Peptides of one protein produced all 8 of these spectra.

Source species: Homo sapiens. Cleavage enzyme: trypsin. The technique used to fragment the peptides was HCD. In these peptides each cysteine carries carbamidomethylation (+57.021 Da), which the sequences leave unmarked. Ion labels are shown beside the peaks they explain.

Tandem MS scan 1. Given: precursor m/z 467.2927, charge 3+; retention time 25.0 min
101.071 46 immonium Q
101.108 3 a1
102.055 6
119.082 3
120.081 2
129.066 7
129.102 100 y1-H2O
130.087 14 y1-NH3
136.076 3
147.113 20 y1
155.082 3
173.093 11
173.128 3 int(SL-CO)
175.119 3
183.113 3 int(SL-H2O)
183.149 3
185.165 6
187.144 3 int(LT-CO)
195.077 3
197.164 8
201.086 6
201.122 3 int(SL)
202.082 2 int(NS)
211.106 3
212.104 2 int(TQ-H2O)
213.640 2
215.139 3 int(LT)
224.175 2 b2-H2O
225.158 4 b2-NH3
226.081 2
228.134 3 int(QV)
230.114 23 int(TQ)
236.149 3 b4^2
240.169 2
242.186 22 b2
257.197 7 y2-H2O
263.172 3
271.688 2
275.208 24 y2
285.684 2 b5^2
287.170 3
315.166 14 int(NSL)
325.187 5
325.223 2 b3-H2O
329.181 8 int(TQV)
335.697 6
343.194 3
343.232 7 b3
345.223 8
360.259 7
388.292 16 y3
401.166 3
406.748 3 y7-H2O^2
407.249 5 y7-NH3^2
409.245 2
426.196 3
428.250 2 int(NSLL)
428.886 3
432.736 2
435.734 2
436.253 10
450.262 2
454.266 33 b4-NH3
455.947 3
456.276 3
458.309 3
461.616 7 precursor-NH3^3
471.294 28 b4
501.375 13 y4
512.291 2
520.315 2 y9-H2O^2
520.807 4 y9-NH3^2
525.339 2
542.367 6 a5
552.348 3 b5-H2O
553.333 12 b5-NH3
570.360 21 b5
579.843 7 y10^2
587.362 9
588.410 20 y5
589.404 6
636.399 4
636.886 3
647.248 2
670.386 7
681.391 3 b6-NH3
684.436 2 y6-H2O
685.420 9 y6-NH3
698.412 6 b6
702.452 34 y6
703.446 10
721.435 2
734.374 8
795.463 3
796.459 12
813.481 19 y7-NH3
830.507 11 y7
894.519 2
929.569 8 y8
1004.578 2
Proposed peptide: KLTQVQNSLLKK, 0.99

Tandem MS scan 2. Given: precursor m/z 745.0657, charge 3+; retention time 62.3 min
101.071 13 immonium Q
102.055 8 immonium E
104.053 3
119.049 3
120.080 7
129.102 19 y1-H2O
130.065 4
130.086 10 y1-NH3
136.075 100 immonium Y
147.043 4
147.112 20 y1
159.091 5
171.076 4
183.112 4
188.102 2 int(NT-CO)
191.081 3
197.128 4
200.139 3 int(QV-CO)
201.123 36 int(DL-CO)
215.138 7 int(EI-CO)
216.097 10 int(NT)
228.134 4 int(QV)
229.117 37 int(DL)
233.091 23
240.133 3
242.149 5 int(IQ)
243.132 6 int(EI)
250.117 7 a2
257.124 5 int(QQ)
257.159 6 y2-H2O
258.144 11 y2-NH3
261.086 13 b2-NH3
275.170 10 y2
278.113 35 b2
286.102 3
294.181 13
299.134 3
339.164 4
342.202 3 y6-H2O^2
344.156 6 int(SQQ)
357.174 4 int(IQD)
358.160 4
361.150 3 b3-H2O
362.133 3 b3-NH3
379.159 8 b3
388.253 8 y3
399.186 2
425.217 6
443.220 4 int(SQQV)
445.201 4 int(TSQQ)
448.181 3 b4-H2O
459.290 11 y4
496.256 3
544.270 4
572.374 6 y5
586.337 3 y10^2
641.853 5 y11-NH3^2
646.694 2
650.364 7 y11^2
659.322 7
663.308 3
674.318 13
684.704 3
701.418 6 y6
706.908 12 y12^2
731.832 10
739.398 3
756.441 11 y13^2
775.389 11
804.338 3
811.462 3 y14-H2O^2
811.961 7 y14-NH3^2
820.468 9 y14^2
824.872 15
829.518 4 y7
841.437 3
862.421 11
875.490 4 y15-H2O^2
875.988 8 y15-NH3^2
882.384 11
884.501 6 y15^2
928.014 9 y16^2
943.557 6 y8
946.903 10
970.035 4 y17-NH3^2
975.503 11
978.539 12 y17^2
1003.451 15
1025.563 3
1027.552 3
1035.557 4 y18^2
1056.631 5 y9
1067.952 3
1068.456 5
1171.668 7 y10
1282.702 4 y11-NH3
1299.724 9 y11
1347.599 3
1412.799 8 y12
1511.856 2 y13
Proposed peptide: YNTSQQVIQDLNKEIALQK, 0.99

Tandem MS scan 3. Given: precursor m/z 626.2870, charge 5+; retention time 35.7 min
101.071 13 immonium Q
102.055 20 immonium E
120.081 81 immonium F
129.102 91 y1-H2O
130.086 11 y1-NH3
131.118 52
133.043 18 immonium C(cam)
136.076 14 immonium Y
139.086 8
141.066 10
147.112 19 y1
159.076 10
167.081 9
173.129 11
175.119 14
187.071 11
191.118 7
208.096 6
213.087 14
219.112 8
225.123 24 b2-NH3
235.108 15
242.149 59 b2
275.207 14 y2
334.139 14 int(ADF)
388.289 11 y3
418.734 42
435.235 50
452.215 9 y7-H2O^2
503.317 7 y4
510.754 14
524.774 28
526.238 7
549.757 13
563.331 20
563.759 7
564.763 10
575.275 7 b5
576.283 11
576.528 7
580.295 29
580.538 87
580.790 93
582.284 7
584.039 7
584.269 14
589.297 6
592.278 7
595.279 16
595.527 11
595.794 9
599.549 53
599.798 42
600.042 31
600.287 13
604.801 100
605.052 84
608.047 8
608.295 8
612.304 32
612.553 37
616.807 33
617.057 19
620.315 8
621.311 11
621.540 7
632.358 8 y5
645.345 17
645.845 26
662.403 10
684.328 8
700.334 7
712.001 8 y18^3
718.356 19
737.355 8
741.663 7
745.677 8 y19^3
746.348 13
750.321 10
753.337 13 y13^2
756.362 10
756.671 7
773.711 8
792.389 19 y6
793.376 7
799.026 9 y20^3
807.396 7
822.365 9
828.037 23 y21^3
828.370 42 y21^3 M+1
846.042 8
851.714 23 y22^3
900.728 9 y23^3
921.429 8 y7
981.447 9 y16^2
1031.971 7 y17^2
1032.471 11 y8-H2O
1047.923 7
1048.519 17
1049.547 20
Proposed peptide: LQADFASCTATHRYPPSSSEECEDIKK, 0.99

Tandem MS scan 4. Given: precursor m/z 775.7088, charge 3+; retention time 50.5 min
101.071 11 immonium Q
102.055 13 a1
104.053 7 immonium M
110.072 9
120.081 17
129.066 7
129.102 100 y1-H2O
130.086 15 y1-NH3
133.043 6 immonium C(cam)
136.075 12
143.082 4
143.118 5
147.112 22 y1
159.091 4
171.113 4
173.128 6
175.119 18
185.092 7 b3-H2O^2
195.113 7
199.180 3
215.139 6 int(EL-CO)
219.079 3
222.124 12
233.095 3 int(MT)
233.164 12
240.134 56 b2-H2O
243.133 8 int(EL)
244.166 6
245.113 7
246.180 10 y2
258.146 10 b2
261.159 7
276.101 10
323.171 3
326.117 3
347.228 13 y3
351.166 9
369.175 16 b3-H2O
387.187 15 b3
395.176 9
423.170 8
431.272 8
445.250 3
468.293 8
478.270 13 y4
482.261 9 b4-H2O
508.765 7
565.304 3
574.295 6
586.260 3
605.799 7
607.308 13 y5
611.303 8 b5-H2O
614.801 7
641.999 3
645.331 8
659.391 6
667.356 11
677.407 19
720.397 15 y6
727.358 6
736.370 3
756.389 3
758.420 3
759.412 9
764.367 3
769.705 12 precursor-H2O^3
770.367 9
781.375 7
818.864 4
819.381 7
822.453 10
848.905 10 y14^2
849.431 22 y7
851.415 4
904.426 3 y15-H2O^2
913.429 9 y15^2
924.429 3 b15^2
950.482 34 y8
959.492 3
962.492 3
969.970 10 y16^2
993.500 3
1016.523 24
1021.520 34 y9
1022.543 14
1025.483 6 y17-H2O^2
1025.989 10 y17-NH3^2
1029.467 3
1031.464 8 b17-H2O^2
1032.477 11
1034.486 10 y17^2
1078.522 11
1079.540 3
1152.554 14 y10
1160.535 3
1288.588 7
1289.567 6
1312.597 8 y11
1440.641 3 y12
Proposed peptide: EKELEKQQCMATELEMTVK, 0.99
Probably mixed in: SMGFIGHYLDQKR, charge 2, m/z 776.39; its peaks: y1 175.119, b2 219.079, b3 276.101, b4 423.170, y3 431.272, y8 1016.523

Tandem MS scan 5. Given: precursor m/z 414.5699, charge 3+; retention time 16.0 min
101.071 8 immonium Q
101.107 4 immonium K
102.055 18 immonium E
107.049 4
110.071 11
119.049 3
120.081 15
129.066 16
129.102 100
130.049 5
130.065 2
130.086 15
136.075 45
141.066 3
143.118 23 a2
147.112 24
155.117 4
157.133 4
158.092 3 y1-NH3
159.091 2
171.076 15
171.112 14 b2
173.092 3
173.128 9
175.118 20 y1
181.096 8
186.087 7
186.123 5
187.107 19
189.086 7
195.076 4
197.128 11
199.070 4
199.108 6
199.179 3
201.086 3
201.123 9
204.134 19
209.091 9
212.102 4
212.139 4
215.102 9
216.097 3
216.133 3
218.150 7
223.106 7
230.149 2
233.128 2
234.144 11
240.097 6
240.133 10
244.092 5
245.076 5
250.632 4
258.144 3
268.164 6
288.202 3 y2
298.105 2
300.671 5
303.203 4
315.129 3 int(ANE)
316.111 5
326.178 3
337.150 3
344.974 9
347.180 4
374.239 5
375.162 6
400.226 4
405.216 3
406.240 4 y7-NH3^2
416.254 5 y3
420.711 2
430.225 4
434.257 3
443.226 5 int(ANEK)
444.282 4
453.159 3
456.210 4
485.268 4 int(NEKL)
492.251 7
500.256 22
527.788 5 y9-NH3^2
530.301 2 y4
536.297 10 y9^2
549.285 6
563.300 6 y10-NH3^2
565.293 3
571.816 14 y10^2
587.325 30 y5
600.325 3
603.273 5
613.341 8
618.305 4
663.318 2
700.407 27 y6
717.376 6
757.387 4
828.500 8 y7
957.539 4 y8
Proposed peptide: VANEKLGNQLR, 0.99

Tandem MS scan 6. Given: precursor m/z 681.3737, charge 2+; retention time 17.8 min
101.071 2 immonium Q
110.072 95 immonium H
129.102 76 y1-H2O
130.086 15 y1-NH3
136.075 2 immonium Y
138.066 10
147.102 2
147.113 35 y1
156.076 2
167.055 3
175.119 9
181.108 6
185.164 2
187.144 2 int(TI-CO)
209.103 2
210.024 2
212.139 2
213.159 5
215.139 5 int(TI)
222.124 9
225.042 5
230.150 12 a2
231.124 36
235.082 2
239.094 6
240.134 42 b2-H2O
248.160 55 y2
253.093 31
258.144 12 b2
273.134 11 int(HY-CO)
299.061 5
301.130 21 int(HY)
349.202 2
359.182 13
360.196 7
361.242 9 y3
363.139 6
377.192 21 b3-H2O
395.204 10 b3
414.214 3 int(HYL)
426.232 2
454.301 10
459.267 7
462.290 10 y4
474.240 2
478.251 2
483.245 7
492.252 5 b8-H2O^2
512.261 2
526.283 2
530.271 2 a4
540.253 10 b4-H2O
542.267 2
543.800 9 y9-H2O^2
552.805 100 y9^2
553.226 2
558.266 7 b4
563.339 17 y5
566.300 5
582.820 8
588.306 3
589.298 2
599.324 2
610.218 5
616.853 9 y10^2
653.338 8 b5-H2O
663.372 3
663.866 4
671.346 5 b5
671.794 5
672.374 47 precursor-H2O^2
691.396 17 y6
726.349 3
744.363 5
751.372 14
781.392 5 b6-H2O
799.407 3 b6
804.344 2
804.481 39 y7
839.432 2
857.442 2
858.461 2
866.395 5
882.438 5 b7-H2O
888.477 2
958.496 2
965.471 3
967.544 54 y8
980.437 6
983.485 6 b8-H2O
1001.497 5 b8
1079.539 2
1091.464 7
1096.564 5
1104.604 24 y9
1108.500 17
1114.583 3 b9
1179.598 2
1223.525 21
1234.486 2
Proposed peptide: EKHYLQTTITK, 0.99

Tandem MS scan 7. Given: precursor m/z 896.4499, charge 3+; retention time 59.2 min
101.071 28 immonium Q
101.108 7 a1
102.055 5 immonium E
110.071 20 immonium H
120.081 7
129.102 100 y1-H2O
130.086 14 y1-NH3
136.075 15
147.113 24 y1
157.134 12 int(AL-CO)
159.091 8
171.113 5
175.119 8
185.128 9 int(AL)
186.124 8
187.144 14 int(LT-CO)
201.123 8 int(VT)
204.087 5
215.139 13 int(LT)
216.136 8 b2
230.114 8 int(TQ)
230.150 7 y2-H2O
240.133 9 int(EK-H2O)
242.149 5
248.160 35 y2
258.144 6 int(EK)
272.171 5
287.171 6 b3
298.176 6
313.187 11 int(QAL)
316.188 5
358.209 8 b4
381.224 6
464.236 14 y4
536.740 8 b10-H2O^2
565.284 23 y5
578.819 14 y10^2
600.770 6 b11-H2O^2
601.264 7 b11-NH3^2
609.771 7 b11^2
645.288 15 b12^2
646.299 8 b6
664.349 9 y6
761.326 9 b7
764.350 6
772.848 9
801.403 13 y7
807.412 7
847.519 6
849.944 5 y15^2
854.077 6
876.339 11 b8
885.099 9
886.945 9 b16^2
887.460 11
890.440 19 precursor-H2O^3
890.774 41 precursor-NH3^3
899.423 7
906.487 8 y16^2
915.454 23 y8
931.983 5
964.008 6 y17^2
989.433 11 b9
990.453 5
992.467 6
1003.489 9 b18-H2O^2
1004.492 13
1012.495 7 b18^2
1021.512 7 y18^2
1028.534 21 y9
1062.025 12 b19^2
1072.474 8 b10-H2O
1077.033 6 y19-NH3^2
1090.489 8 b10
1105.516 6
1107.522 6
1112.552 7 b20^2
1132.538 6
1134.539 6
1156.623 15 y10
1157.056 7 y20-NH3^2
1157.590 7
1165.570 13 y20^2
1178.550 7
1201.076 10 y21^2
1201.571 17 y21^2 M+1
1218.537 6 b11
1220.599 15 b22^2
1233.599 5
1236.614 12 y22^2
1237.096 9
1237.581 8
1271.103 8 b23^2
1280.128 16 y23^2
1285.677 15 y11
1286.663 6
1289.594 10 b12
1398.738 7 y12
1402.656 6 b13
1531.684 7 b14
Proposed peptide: KSAACQDDLTQALEKLNHVTSETK, 0.99

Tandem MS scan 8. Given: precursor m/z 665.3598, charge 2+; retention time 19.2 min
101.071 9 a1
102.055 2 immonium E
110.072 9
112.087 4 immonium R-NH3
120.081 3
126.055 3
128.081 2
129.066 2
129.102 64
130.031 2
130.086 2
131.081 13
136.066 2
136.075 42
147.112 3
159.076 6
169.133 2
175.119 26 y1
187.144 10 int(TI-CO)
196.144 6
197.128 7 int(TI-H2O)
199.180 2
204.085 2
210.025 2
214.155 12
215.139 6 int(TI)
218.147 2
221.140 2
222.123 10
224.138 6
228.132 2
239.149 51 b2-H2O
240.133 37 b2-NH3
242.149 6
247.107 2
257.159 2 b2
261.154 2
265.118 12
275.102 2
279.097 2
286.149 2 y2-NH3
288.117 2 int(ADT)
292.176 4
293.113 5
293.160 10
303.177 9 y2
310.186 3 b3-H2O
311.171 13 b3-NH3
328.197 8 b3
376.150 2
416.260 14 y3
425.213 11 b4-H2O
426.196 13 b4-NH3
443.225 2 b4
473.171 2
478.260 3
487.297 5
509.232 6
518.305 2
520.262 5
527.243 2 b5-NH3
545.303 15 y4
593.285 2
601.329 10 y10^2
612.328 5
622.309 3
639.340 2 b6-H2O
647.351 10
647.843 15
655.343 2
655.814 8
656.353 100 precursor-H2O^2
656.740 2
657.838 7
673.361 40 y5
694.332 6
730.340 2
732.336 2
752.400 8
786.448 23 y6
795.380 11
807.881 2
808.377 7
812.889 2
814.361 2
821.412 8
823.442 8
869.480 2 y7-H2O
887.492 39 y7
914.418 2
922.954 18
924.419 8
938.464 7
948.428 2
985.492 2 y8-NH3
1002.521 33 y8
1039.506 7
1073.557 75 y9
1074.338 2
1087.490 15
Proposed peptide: QKADTIQELQR, 0.99
Probably mixed in: QLYETTDTTTR, charge 2, m/z 664.82; its peaks: b2 242.149, y4 478.260, y5 593.285, y6 694.332, y7 795.380, y8 924.419, y9 1087.490

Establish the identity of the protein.
Polyamine-modulated factor 1-binding protein 1 (PMFBP1, Q8TBY8).

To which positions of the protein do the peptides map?
LQADFASCTATHRYPPSSSEECEDIKK (280-306), KLTQVQNSLLKK (416-427), EKELEKQQCMATELEMTVK (428-446), QKADTIQELQR (516-526), YNTSQQVIQDLNKEIALQK (683-701), EKHYLQTTITK (718-728), KSAACQDDLTQALEKLNHVTSETK (737-760), VANEKLGNQLR (899-909).

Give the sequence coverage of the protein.
13% of the sequence (134 out of 1007 residues).